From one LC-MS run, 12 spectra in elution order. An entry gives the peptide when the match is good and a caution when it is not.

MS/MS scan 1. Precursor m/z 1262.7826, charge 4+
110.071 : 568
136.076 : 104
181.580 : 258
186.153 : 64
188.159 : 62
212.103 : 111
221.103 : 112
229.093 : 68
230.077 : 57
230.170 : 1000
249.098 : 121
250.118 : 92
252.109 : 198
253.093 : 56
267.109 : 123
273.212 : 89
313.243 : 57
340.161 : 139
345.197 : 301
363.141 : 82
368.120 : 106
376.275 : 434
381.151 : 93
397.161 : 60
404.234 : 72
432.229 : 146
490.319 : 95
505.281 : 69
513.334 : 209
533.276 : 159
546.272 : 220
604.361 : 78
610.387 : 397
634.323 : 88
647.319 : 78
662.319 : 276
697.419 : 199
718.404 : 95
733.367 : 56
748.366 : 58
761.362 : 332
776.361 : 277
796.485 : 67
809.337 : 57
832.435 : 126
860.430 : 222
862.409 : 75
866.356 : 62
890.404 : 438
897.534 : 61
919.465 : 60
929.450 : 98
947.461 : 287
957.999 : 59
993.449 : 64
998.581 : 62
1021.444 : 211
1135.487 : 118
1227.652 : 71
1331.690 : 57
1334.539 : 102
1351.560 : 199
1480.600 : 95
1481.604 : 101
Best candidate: [+229.1629]-DSTENNMNTDEHNYYNNGNIS[+79.9663]S[+79.9663]NDLENNIQTNNRNNNK[+229.1629] as its M+1 isotope (confidence 20%); else [+229.1629]-DSTENNMNTDEHNY[+79.9663]Y[+79.9663]NN[+0.9840]GNISSNDLENNIQTNNRNNNK[+229.1629] (confidence 15%); else [+229.1629]-DSTENNMNTDEHNY[+79.9663]YNNGNIS[+79.9663]SNDLENNIQTNNRNNNK[+229.1629] as its M+1 isotope (confidence 10%); else [+229.1629]-DSTENNMNTDEHNYY[+79.9663]NNGNIS[+79.9663]SNDLENNIQTNNRNNNK[+229.1629] as its M+1 isotope (confidence 10%); else something unlisted (confidence 45%)
Peak labels, assuming the first: 230.170: tag ion, 110.071: immonium H, 890.404: b6, 376.275: y1, 345.197: b1, 776.361: b5, 662.319: b4, 1021.444: b7, 1351.560: b10, 252.109: internal-HN, 533.276: b3, 432.229: b2, 267.109: internal-EH, 249.098: internal-EH-18, 1135.487: b8, 136.076: immonium Y, 1334.539: b10-17, 1481.604: b11+i, 718.404: y4, 490.319: y2, 1480.600: b11, 381.151: internal-EHN, 634.323: a4, 363.141: internal-EHN-18, 604.361: y3, 862.409: a6, 404.234: a2, 505.281: a3, 229.093: internal-NN, 993.449: a7, 866.356: b13(2+), 957.999: y14(2+), 748.366: a5, 809.337: b12(2+), 1331.690: y9, 230.077: internal-ND

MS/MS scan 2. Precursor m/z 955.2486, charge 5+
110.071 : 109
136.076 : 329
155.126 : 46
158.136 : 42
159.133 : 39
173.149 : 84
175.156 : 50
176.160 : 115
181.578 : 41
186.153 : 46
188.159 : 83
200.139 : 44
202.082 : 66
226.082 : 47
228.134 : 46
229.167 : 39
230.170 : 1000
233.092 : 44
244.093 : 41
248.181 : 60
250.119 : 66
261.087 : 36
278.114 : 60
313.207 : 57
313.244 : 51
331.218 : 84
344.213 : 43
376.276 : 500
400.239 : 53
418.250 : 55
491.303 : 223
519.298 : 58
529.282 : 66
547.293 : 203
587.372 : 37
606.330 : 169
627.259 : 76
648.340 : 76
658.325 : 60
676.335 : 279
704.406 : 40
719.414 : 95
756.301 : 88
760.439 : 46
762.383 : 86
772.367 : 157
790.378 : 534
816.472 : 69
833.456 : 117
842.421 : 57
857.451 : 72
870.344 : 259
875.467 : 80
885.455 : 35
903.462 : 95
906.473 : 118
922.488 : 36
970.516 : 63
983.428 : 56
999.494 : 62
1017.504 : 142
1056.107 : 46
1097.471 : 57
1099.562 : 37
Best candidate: [+229.1629]-TS[+79.9663]EENINYNSNNSNENSVQDK[+229.1629]K[+229.1629]S[+79.9663]VEEHNIDDK[+229.1629] as its M+1 isotope (confidence 25%); else [+229.1629]-TSEENINYNS[+79.9663]NNSNENSVQDK[+229.1629]K[+229.1629]S[+79.9663]VEEHNIDDK[+229.1629] as its M+1 isotope (confidence 10%); else [+229.1629]-TSEENINYNSNNSNENS[+79.9663]VQDK[+229.1629]K[+229.1629]S[+79.9663]VEEHNIDDK[+229.1629] as its M+1 isotope (confidence 10%); else [+229.1629]-TSEENINYNSNNS[+79.9663]NENSVQDK[+229.1629]K[+229.1629]S[+79.9663]VEEHNIDDK[+229.1629] as its M+1 isotope (confidence 10%); else something unlisted (confidence 45%)
Same sequence; the site is what is uncertain.
Peak labels, assuming the first: 230.170: tag ion, 376.276: y1, 136.076: immonium Y, 870.344: b5, 491.303: y2, 606.330: y3, 772.367: b5-98, 833.456: y5, 110.071: immonium H, 719.414: y4, 756.301: b4, 331.218: b1, 627.259: b3, 529.282: b3-98, 970.516: y6, 999.494: b7-98, 658.325: b4-98, 1097.471: b7, 983.428: b6, 400.239: b2-98, 1056.107: y12-98(2+), 1099.562: y7, 885.455: b6-98

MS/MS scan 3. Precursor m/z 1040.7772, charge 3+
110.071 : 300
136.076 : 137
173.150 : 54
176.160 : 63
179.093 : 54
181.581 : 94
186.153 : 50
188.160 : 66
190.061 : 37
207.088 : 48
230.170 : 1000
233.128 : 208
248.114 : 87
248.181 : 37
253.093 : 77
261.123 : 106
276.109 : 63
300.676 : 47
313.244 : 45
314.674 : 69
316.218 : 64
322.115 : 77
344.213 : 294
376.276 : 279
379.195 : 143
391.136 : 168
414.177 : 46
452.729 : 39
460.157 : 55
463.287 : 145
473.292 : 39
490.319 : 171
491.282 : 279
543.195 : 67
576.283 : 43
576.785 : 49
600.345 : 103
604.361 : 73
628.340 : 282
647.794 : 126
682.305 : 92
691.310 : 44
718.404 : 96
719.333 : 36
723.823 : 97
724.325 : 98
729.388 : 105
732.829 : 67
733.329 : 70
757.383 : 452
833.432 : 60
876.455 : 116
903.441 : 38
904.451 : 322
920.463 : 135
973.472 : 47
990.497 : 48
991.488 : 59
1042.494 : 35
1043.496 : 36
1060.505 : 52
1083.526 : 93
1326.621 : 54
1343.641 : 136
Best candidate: [+229.1629]-NFHEFSSHDS[+79.9663]T[+79.9663]VPYYSN[+0.9840]NNNK[+229.1629] (confidence 80%); else [+229.1629]-NFHEFSSHDS[+79.9663]T[+79.9663]VPYYSNN[+0.9840]NNK[+229.1629] (confidence 5%)
Species: Plasmodium falciparum
Peak labels, assuming the first: 230.170: tag ion, 757.383: b4, 904.451: b5, 110.071: immonium H, 344.213: b1, 628.340: b3, 376.276: y1, 491.282: b2, 233.128: internal-PY-28, 490.319: y2, 463.287: a2, 379.195: b4(2+), 136.076: immonium Y, 1343.641: y9, 920.463: y6, 876.455: a5, 261.123: internal-PY, 729.388: a4, 600.345: a3, 718.404: y4, 1083.526: y7, 253.093: internal-HD, 604.361: y3, 314.674: b3(2+), 316.218: a1, 833.432: y5, 991.488: b6, 1326.621: y9-17, 1060.505: b7-18, 973.472: b6-18, 414.177: internal-FHE, 452.729: b5(2+), 473.292: y2-17, 903.441: y6-17

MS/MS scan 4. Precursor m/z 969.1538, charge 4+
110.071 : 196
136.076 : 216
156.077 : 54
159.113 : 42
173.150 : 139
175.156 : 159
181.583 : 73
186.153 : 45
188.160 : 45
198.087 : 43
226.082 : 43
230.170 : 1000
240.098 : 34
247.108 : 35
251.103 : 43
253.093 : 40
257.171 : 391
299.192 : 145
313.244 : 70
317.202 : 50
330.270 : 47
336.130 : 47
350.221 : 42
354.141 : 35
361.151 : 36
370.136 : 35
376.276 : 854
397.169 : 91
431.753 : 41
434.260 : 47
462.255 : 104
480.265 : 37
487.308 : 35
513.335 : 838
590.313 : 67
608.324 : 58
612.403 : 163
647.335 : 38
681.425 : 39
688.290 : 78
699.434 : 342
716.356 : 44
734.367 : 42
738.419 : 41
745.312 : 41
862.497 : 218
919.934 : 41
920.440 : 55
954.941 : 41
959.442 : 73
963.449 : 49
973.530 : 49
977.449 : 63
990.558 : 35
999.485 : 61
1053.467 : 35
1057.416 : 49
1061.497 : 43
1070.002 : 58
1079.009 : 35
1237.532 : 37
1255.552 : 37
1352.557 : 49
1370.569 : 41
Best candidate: [+229.1629]-S[+79.9663]YQGSQDYDDK[+229.1629]ES[+79.9663]VNS[+79.9663]S[+79.9663]SQQYSVHK[+229.1629] (confidence 90%)
Theoretical neutral mass: 3872.5867 Da
Bond coverage: 9 of 24
Species: Plasmodium falciparum
Order not fixed by the main ion series: Y2-Q3, S5-Q19
Peak labels: 230.170: tag ion, 376.276: y1, 513.335: y2, 257.171: y2(2+), 699.434: y4, 862.497: y5, 136.076: immonium Y, 110.071: immonium H, 612.403: y3, 462.255: b2-98, 397.169: b1, 688.290: b3, 590.313: b3-98, 977.449: b7-98, 1057.416: b7-18, 973.530: y6-17, 251.103: internal-YS, 350.221: y4(2+), 734.367: b5-98, 1370.569: b10-98, 745.312: b4, 431.753: y5(2+), 681.425: y4-18, 647.335: b4-98, 1255.552: b9-98, 487.308: internal-K[+229.1629]E, 990.558: y6

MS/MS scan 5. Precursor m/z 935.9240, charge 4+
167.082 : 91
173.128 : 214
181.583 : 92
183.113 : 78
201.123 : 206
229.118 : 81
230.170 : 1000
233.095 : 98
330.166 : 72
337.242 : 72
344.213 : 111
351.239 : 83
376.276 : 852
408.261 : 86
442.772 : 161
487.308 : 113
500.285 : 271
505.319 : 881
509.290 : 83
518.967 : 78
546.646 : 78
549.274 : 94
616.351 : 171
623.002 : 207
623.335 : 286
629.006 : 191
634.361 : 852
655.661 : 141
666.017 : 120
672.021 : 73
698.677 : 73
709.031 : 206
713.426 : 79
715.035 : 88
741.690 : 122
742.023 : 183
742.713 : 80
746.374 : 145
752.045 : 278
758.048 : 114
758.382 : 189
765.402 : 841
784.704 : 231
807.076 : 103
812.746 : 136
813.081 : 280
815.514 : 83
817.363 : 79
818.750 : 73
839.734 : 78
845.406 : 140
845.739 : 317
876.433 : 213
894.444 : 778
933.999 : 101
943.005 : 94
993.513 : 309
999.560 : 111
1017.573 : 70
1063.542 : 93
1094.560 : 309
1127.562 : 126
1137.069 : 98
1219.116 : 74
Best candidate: [+229.1629]-NK[+229.1629]NS[+79.9663]DK[+229.1629]S[+79.9663]ET[+79.9663]NDEEEVTVEMEEK[+229.1629] (confidence 90%)
Theoretical neutral mass: 3739.6637 Da
Bond coverage: 11 of 21
Species: Plasmodium falciparum
Order not fixed by the main ion series: S4-D5, K6-V15
Peak labels: 230.170: tag ion, 505.319: y2, 376.276: y1, 634.361: y3, 765.402: y4, 894.444: y5, 993.513: y6, 1094.560: y7, 500.285: b5-98(2+), 173.128: internal-VT-28, 876.433: y5-18, 201.123: internal-VT, 616.351: y3-18, 442.772: b4-98(2+), 487.308: y2-18, 999.560: b5-98, 344.213: b1, 549.274: b5(2+), 408.261: b3(2+), 815.514: b3, 351.239: b2(2+), 229.118: internal-EV, 183.113: internal-VT-18, 330.166: internal-EVT

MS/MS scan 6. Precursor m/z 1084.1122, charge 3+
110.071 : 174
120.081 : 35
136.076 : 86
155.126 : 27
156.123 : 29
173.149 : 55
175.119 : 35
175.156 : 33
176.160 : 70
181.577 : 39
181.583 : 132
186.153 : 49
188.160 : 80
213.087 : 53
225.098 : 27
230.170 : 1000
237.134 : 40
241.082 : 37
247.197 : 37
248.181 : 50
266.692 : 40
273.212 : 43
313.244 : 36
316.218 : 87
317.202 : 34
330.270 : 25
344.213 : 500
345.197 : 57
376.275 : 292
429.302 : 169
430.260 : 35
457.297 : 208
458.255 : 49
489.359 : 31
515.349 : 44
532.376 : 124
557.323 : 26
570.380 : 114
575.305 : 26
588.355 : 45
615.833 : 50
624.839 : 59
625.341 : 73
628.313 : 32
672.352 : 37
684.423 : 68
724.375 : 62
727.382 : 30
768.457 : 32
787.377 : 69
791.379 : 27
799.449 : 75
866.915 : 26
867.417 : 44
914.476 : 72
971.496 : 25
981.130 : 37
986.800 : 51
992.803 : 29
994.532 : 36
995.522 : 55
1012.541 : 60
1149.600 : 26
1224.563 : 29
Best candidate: [+229.1629]-NILNDDGS[+79.9663]S[+79.9663]DGNDT[+79.9663]DVHSMFDRK[+229.1629] (confidence 95%)
Theoretical neutral mass: 3249.3130 Da
Bond coverage: 12 of 22
Species: Plasmodium falciparum
Order not fixed by the main ion series: S8-D15, S18-D21
Peak labels: 230.170: tag ion, 344.213: b1, 376.275: y1, 457.297: b2, 110.071: immonium H, 429.302: a2, 532.376: y2, 570.380: b3, 316.218: a1, 799.449: b5, 625.341: y8(2+)+i, 914.476: b6, 684.423: b4, 1012.541: y6, 624.839: y8(2+), 995.522: y6-17, 615.833: y8-18(2+), 515.349: y2-17, 867.417: y13-98(2+)+i, 266.692: y2(2+), 237.134: internal-VH, 994.532: y6-18, 120.081: immonium F, 225.098: internal-HS, 866.915: y13-98(2+), 1149.600: y7, 575.305: y7(2+), 971.496: b7

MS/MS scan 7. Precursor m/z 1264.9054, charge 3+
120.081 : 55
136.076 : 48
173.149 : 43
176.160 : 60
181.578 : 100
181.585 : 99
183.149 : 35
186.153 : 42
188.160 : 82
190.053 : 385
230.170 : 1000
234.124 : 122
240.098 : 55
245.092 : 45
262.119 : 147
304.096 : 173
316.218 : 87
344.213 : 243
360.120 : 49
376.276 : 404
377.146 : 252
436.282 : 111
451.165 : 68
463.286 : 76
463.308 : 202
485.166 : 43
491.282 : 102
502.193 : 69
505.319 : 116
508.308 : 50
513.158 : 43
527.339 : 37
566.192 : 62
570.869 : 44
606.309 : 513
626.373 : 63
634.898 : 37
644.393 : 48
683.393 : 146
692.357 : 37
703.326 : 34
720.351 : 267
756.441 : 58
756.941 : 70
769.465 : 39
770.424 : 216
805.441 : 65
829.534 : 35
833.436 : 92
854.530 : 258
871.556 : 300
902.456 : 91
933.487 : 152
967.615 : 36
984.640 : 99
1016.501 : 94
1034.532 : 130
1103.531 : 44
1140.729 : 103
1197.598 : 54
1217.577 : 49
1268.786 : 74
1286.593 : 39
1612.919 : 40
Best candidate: [+229.1629]-NFDNLS[+79.9663]NSNS[+79.9663]QIT[+79.9663]EM[+15.9949]TNEQGVIPLREK[+229.1629] (confidence 65%); else [+229.1629]-NFDNLSNS[+79.9663]NS[+79.9663]QIT[+79.9663]EM[+15.9949]TNEQGVIPLREK[+229.1629] (confidence 10%); else [+229.1629]-NFDNLS[+79.9663]NSNS[+79.9663]QITEM[+15.9949]T[+79.9663]NEQGVIPLREK[+229.1629] (confidence 5%); else something unlisted (confidence 20%)
Same sequence; the site is what is uncertain.
Species: Plasmodium falciparum
Peak labels, assuming the first: 230.170: tag ion, 606.309: b3, 376.276: y1, 871.556: y5, 720.351: b4, 854.530: y5-17, 377.146: internal-FDN, 344.213: b1, 505.319: y2, 436.282: y5(2+), 1140.729: y8, 491.282: b2, 984.640: y6, 1016.501: b7-98, 833.436: b5, 902.456: b6-98, 316.218: a1, 463.286: a2, 1268.786: y9, 756.941: y11(2+)+i, 805.441: a5, 756.441: y11(2+), 120.081: immonium F, 1217.577: b9-98, 644.393: y3-17, 570.869: y8(2+), 1103.531: b8-98, 1612.919: y12, 634.898: y9(2+), 692.357: a4, 967.615: y6-17, 703.326: b4-17

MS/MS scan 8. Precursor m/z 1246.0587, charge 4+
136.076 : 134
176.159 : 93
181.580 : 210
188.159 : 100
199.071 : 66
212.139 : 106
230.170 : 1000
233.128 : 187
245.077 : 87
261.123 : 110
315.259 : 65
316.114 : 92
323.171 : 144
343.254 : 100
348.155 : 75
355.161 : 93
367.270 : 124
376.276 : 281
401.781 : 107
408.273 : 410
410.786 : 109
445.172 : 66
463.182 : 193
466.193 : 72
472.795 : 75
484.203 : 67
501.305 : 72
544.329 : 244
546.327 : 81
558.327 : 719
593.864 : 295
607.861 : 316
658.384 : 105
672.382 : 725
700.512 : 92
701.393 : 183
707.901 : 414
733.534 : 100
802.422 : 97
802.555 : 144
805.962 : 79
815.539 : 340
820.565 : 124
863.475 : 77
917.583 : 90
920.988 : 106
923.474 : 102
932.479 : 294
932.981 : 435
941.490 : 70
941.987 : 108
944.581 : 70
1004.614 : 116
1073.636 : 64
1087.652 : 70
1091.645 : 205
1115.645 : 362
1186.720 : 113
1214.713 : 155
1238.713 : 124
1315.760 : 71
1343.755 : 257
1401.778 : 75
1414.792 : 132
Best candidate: [+229.1629]-LK[+229.1629]DEGNVEALT[+79.9663]DDGEEGS[+79.9663]INEADPYSDYFSSDS[+79.9663]K[+229.1629]K[+229.1629] (confidence 65%); else [+229.1629]-LK[+229.1629]DEGNVEALT[+79.9663]DDGEEGS[+79.9663]INEADPYSDYFSS[+79.9663]DSK[+229.1629]K[+229.1629] (confidence 25%)
Same sequence; the site is what is uncertain.
Species: Plasmodium falciparum
Peak labels, assuming the first: 230.170: tag ion, 672.382: b8(2+), 558.327: b6(2+), 932.981: y12-98(2+)+i, 707.901: b9(2+), 408.273: b3(2+), 1115.645: b6, 815.539: b3, 607.861: b7(2+), 932.479: y12-98(2+), 376.276: y1, 1343.755: b8, 1091.645: y6-98, 463.182: internal-DPYS, 233.128: internal-PY-28, 701.393: y8-98(2+), 1214.713: b7, 802.555: y3-98, 136.076: immonium Y, 1414.792: b9, 367.270: y2(2+), 1238.713: y7-98, 1004.614: y5-98, 1186.720: a7, 261.123: internal-PY, 401.781: y3-98(2+), 920.988: b13-98(2+), 343.254: b1, 733.534: y2, 802.422: y10-98(2+), 316.114: internal-GEE, 700.512: b2, 917.583: y4-98, 245.077: internal-DE, 546.327: y6-98(2+), 805.962: b11-98(2+), 863.475: b12-98(2+), 1401.778: y8-98, 348.155: internal-PYS, 472.795: b4(2+), 501.305: b5(2+), 1315.760: a8, 944.581: b4, 1087.652: a6, 315.259: a1

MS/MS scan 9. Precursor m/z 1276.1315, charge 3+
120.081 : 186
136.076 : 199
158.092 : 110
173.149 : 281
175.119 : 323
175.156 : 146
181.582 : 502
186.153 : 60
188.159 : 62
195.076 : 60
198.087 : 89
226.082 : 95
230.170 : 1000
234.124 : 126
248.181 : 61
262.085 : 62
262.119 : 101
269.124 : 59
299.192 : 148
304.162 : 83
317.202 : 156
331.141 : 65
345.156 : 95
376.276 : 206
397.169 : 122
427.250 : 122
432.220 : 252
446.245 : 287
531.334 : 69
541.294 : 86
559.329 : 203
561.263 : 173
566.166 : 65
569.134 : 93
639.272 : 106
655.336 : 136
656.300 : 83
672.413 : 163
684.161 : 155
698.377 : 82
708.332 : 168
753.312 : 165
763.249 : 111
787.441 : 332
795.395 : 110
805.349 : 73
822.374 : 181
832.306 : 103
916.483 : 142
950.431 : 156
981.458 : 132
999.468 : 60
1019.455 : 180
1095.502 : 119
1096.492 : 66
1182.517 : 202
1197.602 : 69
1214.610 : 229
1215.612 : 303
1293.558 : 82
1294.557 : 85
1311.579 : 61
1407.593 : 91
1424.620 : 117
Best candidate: [+229.1629]-S[+79.9663]QNNASGENFS[+79.9663]QM[+15.9949]NFY[+79.9663]NQYS[+79.9663]GANFEQER (confidence 85%); else [+229.1629]-S[+79.9663]QNNAS[+79.9663]GENFS[+79.9663]QM[+15.9949]NFYNQYS[+79.9663]GANFEQER (confidence 5%)
Same sequence; the site is what is uncertain.
Theoretical neutral mass: 3825.3722 Da
Bond coverage: 10 of 27
Species: Plasmodium falciparum
Order not fixed by the main ion series: Q2-N3, A5-S20, G21-A22
Peak labels, assuming the first: 230.170: tag ion, 175.119: y1, 432.220: y3, 1182.517: y10-98, 136.076: immonium Y, 120.081: immonium F, 822.374: y6, 1019.455: y9-98, 561.263: y4, 708.332: y5, 753.312: b4, 950.431: y8, 655.336: b4-98, 397.169: b1, 427.250: b2-98, 1424.620: y12-98, 158.092: y1-17, 639.272: b3, 541.294: b3-98, 304.162: y2, 805.349: y6-17, 999.468: b8-98

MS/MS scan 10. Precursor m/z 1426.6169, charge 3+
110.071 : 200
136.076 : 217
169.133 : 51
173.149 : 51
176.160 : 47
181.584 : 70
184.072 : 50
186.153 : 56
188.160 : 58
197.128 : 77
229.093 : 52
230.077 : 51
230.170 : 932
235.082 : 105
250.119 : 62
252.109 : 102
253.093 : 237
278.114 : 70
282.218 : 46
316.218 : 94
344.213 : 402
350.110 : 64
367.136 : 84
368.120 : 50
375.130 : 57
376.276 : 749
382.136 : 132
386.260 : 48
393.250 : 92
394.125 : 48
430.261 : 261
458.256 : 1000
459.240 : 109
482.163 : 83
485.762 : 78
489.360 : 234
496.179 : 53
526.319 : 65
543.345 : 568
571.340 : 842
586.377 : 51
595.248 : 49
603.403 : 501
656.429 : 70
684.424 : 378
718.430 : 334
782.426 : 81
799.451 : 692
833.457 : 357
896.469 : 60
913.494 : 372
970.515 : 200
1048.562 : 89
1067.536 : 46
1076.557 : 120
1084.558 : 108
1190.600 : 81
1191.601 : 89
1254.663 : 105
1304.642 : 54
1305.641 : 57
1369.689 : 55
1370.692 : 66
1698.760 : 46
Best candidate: [+229.1629]-NNIIDNYNNYDDINS[+79.9663]S[+79.9663]NEIT[+79.9663]IDGLNHDDNIK[+229.1629] (confidence 35%); else [+229.1629]-NNIIDNYNNY[+79.9663]DDINS[+79.9663]S[+79.9663]NEITIDGLNHDDNIK[+229.1629] (confidence 30%); else [+229.1629]-NNIIDNYNNY[+79.9663]DDINS[+79.9663]SNEIT[+79.9663]IDGLNHDDNIK[+229.1629] (confidence 15%); else [+229.1629]-NNIIDNYNNY[+79.9663]DDINSS[+79.9663]NEIT[+79.9663]IDGLNHDDNIK[+229.1629] (confidence 15%)
Same sequence; the site is what is uncertain.
Species: Plasmodium falciparum
Peak labels, assuming the first: 458.256: b2, 230.170: tag ion, 571.340: b3, 376.276: y1, 799.451: b5, 543.345: a3, 603.403: y3, 344.213: b1, 684.424: b4, 913.494: b6, 833.457: y5, 718.430: y4, 430.261: a2, 253.093: internal-HD, 489.360: y2, 136.076: immonium Y, 970.515: y6, 110.071: immonium H, 1076.557: b7, 1084.558: y7, 1254.663: y9, 252.109: internal-NH, 316.218: a1, 1048.562: a7, 1191.601: b8+i, 367.136: internal-NHD, 482.163: internal-NHDD, 1190.600: b8, 782.426: b5-17, 485.762: y6(2+), 278.114: internal-NY, 656.429: a4, 1370.692: y10+i, 250.119: internal-NY-28, 896.469: b6-17, 1305.641: b9+i, 1369.689: y10, 1304.642: b9, 229.093: internal-NN, 230.077: internal-DN, 586.377: y3-17, 368.120: internal-HDD, 394.125: internal-YDD, 1067.536: y7-17

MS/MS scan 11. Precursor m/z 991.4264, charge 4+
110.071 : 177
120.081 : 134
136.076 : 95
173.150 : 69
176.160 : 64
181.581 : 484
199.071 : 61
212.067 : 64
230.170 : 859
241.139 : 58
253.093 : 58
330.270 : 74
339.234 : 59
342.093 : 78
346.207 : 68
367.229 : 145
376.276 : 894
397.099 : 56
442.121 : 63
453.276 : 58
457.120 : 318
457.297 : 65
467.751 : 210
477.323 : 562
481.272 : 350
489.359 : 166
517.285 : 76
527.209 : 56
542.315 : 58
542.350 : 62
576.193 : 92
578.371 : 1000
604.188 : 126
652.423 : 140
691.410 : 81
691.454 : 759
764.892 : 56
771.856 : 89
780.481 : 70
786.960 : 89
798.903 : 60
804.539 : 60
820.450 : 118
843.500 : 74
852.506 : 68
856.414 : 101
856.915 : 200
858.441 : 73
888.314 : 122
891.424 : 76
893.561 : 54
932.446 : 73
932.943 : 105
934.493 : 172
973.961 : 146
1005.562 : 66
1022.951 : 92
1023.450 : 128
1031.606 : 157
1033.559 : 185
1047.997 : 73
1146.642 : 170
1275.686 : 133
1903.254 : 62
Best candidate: [+229.1629]-HNPLENVIEHDS[+79.9663]DS[+79.9663]TT[+79.9663]FLS[+79.9663]NDDEIITTK[+229.1629] (confidence 30%); else [+229.1629]-HNPLENVIEHDS[+79.9663]DS[+79.9663]T[+79.9663]TFLS[+79.9663]NDDEIITTK[+229.1629] (confidence 25%); else [+229.1629]-HNPLENVIEHDS[+79.9663]DST[+79.9663]T[+79.9663]FLS[+79.9663]NDDEIITTK[+229.1629] (confidence 20%); else [+229.1629]-HNPLENVIEHDS[+79.9663]DS[+79.9663]T[+79.9663]T[+79.9663]FLSNDDEIITTK[+229.1629] (confidence 20%)
Same sequence; the site is what is uncertain.
Species: Plasmodium falciparum
Peak labels, assuming the first: 578.371: y3, 376.276: y1, 230.170: tag ion, 691.454: y4, 477.323: y2, 481.272: b2, 467.751: b6(2+), 856.915: b13-98(2+)+i, 1033.559: b7, 110.071: immonium H, 934.493: b6, 1146.642: b8, 367.229: b1, 120.081: immonium F, 1275.686: b9, 820.450: b5, 856.414: b13-98(2+), 691.410: b4, 517.285: b7(2+), 346.207: b4(2+), 1005.562: a7, 804.539: y5, 798.903: b12-98(2+), 339.234: a1, 253.093: internal-HD, 241.139: b2(2+), 453.276: a2

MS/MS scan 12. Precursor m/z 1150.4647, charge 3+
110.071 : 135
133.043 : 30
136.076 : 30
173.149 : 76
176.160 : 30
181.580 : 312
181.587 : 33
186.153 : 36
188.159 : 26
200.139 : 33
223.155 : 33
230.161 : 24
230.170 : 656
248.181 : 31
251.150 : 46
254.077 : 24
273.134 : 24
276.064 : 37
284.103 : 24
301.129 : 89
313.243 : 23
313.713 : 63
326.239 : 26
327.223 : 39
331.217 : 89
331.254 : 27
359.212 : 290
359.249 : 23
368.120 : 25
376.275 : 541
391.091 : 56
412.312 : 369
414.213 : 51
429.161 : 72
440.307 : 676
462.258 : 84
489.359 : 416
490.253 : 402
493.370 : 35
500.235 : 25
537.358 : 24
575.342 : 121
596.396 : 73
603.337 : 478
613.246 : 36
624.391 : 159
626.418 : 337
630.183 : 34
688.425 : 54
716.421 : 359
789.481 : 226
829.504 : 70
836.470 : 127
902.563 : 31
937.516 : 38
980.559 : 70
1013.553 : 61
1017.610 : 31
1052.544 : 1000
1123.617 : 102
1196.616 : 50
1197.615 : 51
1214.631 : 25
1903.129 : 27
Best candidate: [+229.1629]-EMLLLS[+79.9663]DSNS[+79.9663]S[+79.9663]S[+79.9663]TC[+57.0215]DDENIYHLK[+229.1629] (confidence 20%); else [+229.1629]-EMLLLS[+79.9663]DSNS[+79.9663]S[+79.9663]ST[+79.9663]C[+57.0215]DDENIYHLK[+229.1629] (confidence 15%); else [+229.1629]-EMLLLS[+79.9663]DSNS[+79.9663]SS[+79.9663]T[+79.9663]C[+57.0215]DDENIYHLK[+229.1629] (confidence 10%); else [+229.1629]-EMLLLS[+79.9663]DSNSS[+79.9663]S[+79.9663]T[+79.9663]C[+57.0215]DDENIYHLK[+229.1629] (confidence 10%); else something unlisted (confidence 45%)
Same sequence; the site is what is uncertain.
Peak labels, assuming the first: 230.170: tag ion, 376.275: y1, 603.337: b3, 489.359: y2, 490.253: b2, 716.421: b4, 626.418: y3, 359.212: b1, 789.481: y4, 110.071: immonium H, 575.342: a3, 301.129: internal-YH, 331.217: a1, 462.258: a2, 829.504: b5, 313.713: y3(2+), 1013.553: b7-98, 391.091: internal-C[+57.0215]DD, 688.425: a4, 414.213: internal-IYH, 251.150: internal-HL, 276.064: internal-C[+57.0215]D, 223.155: internal-HL-28, 902.563: y5, 133.043: immonium C(cam), 136.076: immonium Y, 1214.631: b9-98, 273.134: internal-YH-28, 359.249: y1-17

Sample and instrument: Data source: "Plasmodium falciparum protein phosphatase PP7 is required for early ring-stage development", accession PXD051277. The biological material was derived from Plasmodium falciparum 3D7. Sample details: strain: 3D7 DiCre PP7-HA:loxP; material: schizonts (saponin-lysed parasite pellet); medium: RPMI 1640 with Albumax II in human erythrocytes; extract: SMOAC phosphopeptide enrichment, basic reversed-phase fractionation; tmt channels: vehicle (DMSO) vs rapamycin-induced PP7 disruption, 5 each; fraction: fraction 4. Peptides were produced with trypsin as the protease. Acquired on Orbitrap Eclipse with HCD.